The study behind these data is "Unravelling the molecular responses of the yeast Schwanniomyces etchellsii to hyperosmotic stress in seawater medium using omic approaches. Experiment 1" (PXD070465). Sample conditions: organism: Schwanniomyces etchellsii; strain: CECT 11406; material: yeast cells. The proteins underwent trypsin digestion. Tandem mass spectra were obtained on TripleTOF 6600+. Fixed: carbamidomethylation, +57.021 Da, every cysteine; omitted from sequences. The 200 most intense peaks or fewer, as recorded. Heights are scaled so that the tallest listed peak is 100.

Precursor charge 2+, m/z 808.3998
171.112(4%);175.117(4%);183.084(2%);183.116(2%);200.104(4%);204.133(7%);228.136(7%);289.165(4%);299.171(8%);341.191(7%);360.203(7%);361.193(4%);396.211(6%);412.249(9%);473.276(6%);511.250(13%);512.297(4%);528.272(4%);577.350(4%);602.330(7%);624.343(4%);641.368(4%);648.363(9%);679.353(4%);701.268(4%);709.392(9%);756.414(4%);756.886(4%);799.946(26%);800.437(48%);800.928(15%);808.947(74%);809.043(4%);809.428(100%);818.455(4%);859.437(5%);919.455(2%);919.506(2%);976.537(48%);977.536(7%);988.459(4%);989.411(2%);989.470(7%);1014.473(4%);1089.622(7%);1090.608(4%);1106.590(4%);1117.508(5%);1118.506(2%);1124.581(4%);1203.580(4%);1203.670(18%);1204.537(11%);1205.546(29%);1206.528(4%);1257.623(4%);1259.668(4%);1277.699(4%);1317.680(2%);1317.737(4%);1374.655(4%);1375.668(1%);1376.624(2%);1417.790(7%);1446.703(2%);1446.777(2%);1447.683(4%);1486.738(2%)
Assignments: b2 171.112 | y1 175.117 | y2 289.165 | b4 299.171 | y3 360.203 | b5 412.249 | y4 473.276 | y5 602.330 | y7 859.437 | y8 988.459 | b10 1014.473 | y9 1117.508 | y9 M+1 1118.506 | y10 1204.537 | y12 1374.655 | y12 M+1 1375.668
Suggested sequence: AVAGISEEQEEIANR, high, 99%
Mods: none
Molecular formula: C66H110N20O27
Calculated monoisotopic mass: 1614.7849 Da
Precursor mass error: +0.1 ppm
Share of listed intensity explained: 13%
Observed mass: 1614.785 Da
Stretches of unproven order: A1-V2, Q9-E10
Likely co-fragmented peptide: QATINIGTIGHVAHGK (2+), giving b2 200.104 | y2 204.133 | y3 341.191 | b5 528.272 | y8 818.455 | y9 919.506 | b11 1106.590 | y14 1417.790